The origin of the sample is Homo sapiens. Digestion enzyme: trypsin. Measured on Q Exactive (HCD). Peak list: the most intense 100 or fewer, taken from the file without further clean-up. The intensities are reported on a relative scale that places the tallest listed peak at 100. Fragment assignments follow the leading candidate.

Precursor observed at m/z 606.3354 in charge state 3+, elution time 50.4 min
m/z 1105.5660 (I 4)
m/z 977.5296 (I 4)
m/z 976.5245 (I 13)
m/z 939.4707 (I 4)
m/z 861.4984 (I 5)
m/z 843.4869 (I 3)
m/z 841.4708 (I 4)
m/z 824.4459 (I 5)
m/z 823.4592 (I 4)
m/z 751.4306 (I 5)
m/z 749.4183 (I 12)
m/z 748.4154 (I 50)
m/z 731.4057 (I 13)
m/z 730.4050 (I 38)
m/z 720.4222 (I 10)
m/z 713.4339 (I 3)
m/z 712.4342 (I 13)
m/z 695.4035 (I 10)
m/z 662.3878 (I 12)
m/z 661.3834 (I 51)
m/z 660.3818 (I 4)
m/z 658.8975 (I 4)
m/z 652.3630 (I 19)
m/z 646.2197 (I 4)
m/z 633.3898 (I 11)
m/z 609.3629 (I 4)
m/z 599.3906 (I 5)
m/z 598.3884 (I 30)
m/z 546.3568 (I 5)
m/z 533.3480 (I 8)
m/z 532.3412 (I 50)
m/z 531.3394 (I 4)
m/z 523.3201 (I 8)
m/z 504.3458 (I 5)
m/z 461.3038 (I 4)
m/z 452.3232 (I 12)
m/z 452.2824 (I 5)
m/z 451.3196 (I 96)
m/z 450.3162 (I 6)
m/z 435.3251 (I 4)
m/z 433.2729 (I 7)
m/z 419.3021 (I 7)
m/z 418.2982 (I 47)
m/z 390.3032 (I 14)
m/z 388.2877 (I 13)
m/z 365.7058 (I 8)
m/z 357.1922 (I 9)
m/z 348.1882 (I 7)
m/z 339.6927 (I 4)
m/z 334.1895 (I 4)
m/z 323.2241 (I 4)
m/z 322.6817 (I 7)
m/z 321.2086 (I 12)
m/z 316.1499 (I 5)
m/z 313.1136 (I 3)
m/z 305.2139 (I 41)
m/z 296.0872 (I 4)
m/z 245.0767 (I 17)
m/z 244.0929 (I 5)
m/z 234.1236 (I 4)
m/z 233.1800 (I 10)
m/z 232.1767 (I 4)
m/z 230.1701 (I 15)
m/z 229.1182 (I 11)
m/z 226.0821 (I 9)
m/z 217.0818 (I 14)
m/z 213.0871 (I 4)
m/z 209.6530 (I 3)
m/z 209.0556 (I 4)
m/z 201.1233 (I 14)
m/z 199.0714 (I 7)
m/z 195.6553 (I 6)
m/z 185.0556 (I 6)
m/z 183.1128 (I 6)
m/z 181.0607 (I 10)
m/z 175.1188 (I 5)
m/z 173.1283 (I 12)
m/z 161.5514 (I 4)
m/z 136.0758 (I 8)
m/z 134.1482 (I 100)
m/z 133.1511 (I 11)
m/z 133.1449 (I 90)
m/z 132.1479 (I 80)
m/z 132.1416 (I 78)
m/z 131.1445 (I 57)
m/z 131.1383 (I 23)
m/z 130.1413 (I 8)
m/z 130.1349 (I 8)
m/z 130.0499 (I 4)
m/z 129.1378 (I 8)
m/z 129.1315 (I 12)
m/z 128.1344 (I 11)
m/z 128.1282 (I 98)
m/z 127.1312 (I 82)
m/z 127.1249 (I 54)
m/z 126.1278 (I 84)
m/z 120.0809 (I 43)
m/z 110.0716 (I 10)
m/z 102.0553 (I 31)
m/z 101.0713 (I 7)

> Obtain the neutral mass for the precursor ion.
Neutral mass = 3 × (m/z − 1.00728) = 1815.984 Da.

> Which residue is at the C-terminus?
Lysine, i.e. K.

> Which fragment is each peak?
451.3196,y1+
598.3884,y2+
712.4342,y3+
841.4708,y4+
418.2982,b1+
532.3412,b2+
661.3834,b3+
748.4154,b4+
861.4984,b5+
976.5245,b6+
1105.5660,b7+
695.4035,y3-NH3+
823.4592,y4-H2O+
824.4459,y4-NH3+
939.4707,y5-NH3+
730.4050,b4-H2O+
843.4869,b5-H2O+
390.3032,a1+
504.3458,a2+
633.3898,a3+
720.4222,a4+
173.1283,SL-CO internal
183.1128,SL-H2O internal
199.0714,ES-H2O internal
201.1233,SL internal
217.0818,ES internal
226.0821,NE-H2O internal
229.1182,LD internal
244.0929,NE internal
245.0767,DE internal
316.1499,SLD internal
102.0553,imm. E
120.0809,imm. F
305.2139,whole tag
126.1278,reporter ion
127.1249,reporter ion
127.1312,reporter ion
128.1282,reporter ion
128.1344,reporter ion
129.1315,reporter ion
129.1378,reporter ion
130.1349,reporter ion
130.1413,reporter ion
131.1383,reporter ion
131.1445,reporter ion
132.1416,reporter ion
132.1479,reporter ion
133.1449,reporter ion
133.1511,reporter ion
134.1482,reporter ion
419.3021,b1+ isotope
452.3232,y1+ isotope
533.3480,b2+ isotope
599.3906,y2+ isotope
662.3878,b3+ isotope
713.4339,y3+ isotope
731.4057,b4-H2O+ isotope
749.4183,b4+ isotope
977.5296,b6+ isotope

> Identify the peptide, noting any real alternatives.
(+304.21)-LNESLDENFK(+304.21) [0.99]